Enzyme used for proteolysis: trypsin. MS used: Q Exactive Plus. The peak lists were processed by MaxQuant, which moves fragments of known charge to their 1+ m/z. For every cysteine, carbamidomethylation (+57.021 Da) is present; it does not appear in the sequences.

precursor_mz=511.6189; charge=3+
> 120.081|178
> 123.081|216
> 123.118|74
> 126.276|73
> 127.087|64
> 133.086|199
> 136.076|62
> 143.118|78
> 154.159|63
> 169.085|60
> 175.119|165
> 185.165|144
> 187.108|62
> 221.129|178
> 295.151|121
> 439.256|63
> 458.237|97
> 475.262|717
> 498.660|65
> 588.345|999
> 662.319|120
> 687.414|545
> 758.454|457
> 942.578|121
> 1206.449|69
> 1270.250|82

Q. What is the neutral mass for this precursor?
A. 1531.835 Da, calculated as (m/z − 1.00728) × 3.

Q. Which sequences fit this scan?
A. TFNEVALAVINSVR (confident)

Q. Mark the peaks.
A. 175.119: y1; 475.262: y4; 588.345: y5; 687.414: y6; 758.454: y7; 942.578: y9; 662.319: b6; 458.237: y4-NH3; 221.129: a2; 187.108: int(SV); 120.081: imm F

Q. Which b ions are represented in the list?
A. b6.

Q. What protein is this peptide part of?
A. ADP-L-glycero-D-manno-heptose-6-epimerase (hldD, Q9HYQ8), residues 247 to 260.